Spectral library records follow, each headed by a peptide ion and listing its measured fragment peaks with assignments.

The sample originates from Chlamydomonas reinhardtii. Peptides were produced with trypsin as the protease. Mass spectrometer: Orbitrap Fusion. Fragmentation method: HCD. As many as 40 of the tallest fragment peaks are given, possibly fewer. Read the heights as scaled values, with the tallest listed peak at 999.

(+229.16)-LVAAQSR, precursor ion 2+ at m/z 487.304
(816.47,999)
(819.48,554)
(631.35,335) "y6"
(230.17,328) "cleaved tag"
(584.40,317) "b4"
(513.36,312) "b3"
(712.46,202) "b5"
(343.25,198) "b1"
(175.12,197) "y1"
(744.44,174)
(532.28,160) "y5"
(442.32,155) "b2"
(478.30,125) "parent-H2O++"
(447.32,114)
(799.47,106)
(245.12,103) "y2-NH3"
(315.26,103) "a1"
(376.28,102)
(158.09,90) "y1-NH3"
(801.46,54)
(544.37,53)
(356.16,53)
(473.33,52)
(173.48,50)
(601.42,48)
(798.46,47)
(272.69,43)
(688.46,42)
(461.25,41) "y4"
(684.46,40) "a5"
(292.70,39)
(373.18,37) "y3-NH3"
(112.09,33) "immonium R-NH3"
(657.38,32)
(355.17,31)
(200.10,29) "internal AQ"
(262.15,27) "y2"
(110.07,27)
(466.29,26)
(472.30,25)
Certainty: 99%

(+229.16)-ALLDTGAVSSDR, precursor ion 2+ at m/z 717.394
(792.39,999) "y8"
(642.40,737) "b4"
(1279.67,724)
(175.12,567) "y1"
(1278.67,446)
(871.51,410) "b7"
(301.21,392) "b1"
(1276.66,386)
(1133.58,344) "y11"
(414.29,342) "b2"
(708.39,336) "parent-H2O++"
(1259.67,320) "b11"
(1020.50,316) "y10"
(230.17,301) "cleaved tag"
(907.41,288) "y9"
(970.58,238) "b8"
(527.38,205) "b3"
(1204.62,191)
(800.48,185) "b6"
(273.21,148) "a1"
(691.34,125) "y7"
(695.38,112)
(447.18,108) "y4-NH3"
(1057.62,84) "b9"
(743.45,80) "b5"
(1261.64,78)
(391.73,72)
(702.39,71)
(386.30,71) "a2"
(273.12,69) "y2-NH3"
(464.21,60) "y4"
(1258.65,54)
(360.15,51) "y3-NH3"
(843.51,49)
(774.38,41) "y8-H2O"
(158.09,41) "y1-NH3"
(499.38,40) "a3"
(748.36,35)
(563.28,35) "y5"
(436.26,35)
Certainty: 99%

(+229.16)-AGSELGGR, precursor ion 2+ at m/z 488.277
(818.42,999)
(820.44,741)
(452.59,704)
(452.93,545)
(230.17,477) "cleaved tag"
(574.30,461) "b4"
(821.45,406)
(248.18,366)
(175.12,350) "y1"
(660.36,332)
(272.17,217)
(454.28,213)
(659.39,208) "a5"
(746.38,201)
(455.78,199)
(158.09,198) "y1-NH3"
(415.25,184)
(453.26,179)
(687.39,175) "b5"
(801.42,174)
(789.42,163)
(652.35,163)
(402.25,162) "y4"
(675.35,157) "y7"
(600.33,146)
(788.41,144)
(497.27,144)
(744.41,139) "b6"
(800.40,134)
(567.36,133)
(516.30,122)
(546.31,117) "a4"
(141.10,113)
(603.33,105)
(452.26,105)
(112.09,103) "immonium R-NH3"
(272.13,101) "y3-NH3"
(287.19,94)
(479.27,93) "parent-H2O++"
(599.83,92)
Certainty: 99%

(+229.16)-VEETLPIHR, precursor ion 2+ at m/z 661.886
(1168.64,999)
(1165.64,997)
(1167.65,835)
(175.12,822) "y1"
(801.46,787) "b5"
(230.17,709) "cleaved tag"
(653.37,707) "parent-NH3++"
(994.53,703) "y8"
(1011.59,571) "b7"
(914.02,546)
(688.37,370) "b4"
(913.52,339)
(1148.65,338) "b8"
(652.88,309) "parent-H2O++"
(329.24,290) "b1"
(865.49,285) "y7"
(995.52,281)
(913.02,278)
(1093.60,277)
(110.07,262) "immonium H"
(639.87,262)
(522.31,258) "y4"
(736.45,243) "y6"
(631.87,236)
(898.51,235) "b6"
(629.88,230)
(301.24,228) "a1"
(458.28,220) "b2"
(587.32,216) "b3"
(376.28,213)
(149.85,203)
(593.33,191)
(442.26,185)
(295.15,176) "y2-NH3"
(694.37,154)
(1150.62,141)
(433.30,139)
(629.37,136)
(505.29,129) "y4-NH3"
(1147.61,125)
Certainty: 99%

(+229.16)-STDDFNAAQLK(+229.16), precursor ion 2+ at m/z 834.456
(230.17,999) "cleaved tag"
(447.23,787)
(1511.77,647)
(825.95,625) "parent-NH3++"
(1513.77,623)
(648.31,536) "b4"
(1510.78,528)
(585.38,510)
(884.42,486)
(149.85,484)
(376.28,481) "y1"
(359.21,431)
(1310.69,399)
(1179.56,391) "b9"
(785.51,390)
(1084.54,375)
(472.30,370)
(971.46,368)
(1197.63,351)
(825.45,343) "parent-H2O++"
(698.47,338)
(173.47,336)
(489.36,325) "y2"
(533.28,311) "b3"
(802.93,289)
(1020.59,288) "y7"
(175.12,283)
(980.45,272) "b7"
(617.42,240) "y3"
(1135.61,239) "y8"
(1051.49,239) "b8"
(1010.60,237)
(1222.68,236)
(1439.74,214)
(812.44,200)
(246.15,193)
(813.00,174)
(873.53,171) "y6"
(909.41,160) "b6"
(1292.61,152)
Certainty: 99%